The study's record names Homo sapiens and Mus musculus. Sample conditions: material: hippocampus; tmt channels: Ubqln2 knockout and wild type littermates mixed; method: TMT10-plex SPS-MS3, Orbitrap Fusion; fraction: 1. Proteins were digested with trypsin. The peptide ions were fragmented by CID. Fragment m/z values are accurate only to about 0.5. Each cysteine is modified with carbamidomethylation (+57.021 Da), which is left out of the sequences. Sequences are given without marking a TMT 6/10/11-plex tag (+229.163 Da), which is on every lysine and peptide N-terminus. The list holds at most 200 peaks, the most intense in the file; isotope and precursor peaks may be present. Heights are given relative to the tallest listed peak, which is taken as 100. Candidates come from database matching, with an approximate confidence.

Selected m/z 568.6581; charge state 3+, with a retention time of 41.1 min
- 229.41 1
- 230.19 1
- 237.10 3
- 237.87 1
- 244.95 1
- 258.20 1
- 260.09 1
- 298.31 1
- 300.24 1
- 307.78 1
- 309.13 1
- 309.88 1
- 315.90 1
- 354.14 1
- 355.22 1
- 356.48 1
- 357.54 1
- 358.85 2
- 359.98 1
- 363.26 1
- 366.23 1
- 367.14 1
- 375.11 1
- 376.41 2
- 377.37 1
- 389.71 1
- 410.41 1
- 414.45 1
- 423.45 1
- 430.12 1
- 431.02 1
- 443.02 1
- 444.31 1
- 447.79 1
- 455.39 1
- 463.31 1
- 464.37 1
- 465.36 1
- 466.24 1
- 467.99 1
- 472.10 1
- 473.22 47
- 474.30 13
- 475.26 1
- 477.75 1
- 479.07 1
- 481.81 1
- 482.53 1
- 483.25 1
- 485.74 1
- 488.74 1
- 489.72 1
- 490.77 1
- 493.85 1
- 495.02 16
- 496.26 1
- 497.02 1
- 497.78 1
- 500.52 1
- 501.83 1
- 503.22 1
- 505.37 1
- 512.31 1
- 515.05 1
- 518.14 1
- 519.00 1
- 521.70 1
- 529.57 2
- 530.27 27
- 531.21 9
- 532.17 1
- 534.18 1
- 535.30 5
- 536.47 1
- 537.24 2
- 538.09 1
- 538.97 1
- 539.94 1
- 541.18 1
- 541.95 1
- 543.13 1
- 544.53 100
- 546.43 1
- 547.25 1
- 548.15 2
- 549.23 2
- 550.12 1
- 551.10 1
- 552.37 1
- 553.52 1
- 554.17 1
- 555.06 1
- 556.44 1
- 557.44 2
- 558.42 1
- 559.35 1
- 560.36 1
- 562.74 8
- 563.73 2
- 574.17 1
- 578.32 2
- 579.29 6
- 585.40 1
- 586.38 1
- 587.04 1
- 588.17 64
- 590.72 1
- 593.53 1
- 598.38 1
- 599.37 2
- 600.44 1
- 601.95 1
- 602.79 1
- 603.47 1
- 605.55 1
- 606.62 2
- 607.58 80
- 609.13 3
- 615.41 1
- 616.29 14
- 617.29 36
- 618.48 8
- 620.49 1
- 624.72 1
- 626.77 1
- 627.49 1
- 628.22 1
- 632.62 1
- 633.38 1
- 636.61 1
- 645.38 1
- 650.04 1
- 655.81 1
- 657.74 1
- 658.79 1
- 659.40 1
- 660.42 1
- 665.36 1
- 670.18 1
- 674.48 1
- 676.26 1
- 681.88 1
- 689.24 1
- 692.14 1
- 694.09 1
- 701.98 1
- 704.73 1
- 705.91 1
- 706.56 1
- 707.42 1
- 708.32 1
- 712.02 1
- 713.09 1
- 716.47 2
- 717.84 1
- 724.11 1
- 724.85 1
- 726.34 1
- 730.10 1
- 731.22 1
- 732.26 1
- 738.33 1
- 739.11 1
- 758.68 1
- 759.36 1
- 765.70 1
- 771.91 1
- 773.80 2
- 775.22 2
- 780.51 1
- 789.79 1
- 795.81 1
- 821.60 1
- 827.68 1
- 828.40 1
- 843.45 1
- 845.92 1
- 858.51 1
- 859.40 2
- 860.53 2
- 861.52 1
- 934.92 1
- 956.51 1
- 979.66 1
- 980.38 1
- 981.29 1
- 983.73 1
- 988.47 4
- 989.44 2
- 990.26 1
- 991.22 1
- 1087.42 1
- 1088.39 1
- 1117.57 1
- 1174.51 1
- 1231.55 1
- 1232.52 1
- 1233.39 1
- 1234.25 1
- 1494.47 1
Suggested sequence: ATESLQEVSGPK
Confidence: very strong
PTMs: only the fixed ones | Formula: C68[13C]8H128N16[15N]2O25 | Calculated mass: 1702.9507 Da | Error: +1.0 ppm | Intensity explained: 77% | Bonds covered: 4 of 11 | From protein: Oxidation resistance protein 1 (Oxr1, Q4KMM3) | Species: Mus musculus | Precursor neutral mass: 1702.952 Da | Residues the ladder does not order: A1-E7, P11-K12
Identified fragments:
y2(2+)	237.10
y5(2+)	358.85
y2	473.22
y2+i	474.30
b7(2+)	495.02
y3	530.27
b8(2+)	544.53
p-18(3+)	562.74
b9(2+)	588.17
b10-18(2+)	607.58
b10(2+)	616.29
y4	617.29
y4+i	618.48
b7	988.47
b7+i	989.44